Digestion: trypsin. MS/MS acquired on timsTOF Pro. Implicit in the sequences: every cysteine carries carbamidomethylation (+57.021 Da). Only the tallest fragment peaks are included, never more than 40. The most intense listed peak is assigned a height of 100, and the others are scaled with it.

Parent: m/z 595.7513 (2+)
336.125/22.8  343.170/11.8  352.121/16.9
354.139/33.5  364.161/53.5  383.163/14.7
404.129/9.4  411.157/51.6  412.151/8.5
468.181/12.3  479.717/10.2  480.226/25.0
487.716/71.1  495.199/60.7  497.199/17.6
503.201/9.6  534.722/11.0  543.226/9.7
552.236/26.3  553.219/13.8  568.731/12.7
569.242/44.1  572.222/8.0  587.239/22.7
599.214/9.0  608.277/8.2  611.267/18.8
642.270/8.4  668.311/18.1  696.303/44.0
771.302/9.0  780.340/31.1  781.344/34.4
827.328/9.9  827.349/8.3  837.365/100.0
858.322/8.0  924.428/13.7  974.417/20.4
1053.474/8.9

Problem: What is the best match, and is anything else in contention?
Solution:
#1 SEHGWVMCGK (0.99)

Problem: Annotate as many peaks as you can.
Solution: [(336.125, "b3-H2O"), (343.170, "GWV internal"), (354.139, "b3"), (364.161, "y3"), (383.163, "a4"), (411.157, "b4"), (480.226, "HGWV internal"), (487.716, "y8²⁺"), (495.199, "y4"), (543.226, "y9-H2O²⁺"), (552.236, "y9²⁺"), (587.239, "parent-NH3²⁺"), (668.311, "a6"), (696.303, "b6"), (780.340, "y6"), (827.349, "b7"), (837.365, "y7"), (974.417, "y8")]